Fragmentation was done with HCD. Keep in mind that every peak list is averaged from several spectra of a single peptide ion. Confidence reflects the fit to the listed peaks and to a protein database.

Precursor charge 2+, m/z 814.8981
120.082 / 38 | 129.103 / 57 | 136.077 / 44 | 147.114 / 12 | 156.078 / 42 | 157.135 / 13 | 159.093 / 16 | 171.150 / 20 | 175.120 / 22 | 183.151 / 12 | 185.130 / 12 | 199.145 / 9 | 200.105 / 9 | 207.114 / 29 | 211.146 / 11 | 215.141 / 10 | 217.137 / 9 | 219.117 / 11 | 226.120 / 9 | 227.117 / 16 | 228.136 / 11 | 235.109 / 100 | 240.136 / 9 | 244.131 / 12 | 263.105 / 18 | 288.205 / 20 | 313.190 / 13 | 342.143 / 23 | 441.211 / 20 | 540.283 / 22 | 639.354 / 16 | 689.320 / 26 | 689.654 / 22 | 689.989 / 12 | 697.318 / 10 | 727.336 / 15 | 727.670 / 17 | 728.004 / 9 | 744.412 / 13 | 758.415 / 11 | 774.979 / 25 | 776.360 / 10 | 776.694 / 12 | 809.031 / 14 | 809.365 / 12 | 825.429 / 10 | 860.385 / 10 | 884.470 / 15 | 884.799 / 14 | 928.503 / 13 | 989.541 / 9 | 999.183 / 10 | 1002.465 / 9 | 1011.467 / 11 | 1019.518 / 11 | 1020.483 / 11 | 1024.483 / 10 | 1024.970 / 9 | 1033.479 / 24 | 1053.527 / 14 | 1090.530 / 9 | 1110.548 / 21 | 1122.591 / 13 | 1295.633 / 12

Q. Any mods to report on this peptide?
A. Yes, report deamidation on N13.

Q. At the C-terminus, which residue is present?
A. H (histidine).

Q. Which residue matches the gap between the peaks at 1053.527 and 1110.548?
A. Measured gap 57.021 versus residue mass 57.021: a match to glycine (G).

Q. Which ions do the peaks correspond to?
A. 136.077 -> Imm-Y, 156.078 -> y1, 159.093 -> Imm-W, 207.114 -> a2, 227.117 -> y2, 228.136 -> int. AVG, 235.109 -> b2, 342.143 -> y3, 441.211 -> y4, 540.283 -> y5, 639.354 -> y6, 825.429 -> y7, 1053.527 -> y9, 1110.548 -> y10, 1295.633 -> y12

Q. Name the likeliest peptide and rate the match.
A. YAVGQGPMWVVVN[+0.9840]AH, 99%

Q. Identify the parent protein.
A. 6-phosphogluconolactonase (pgl, P52697), residues 317 to 331.

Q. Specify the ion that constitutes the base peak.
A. You are looking at b2 at m/z 235.109, which corresponds to the first 2 residues (YA), charge 1+.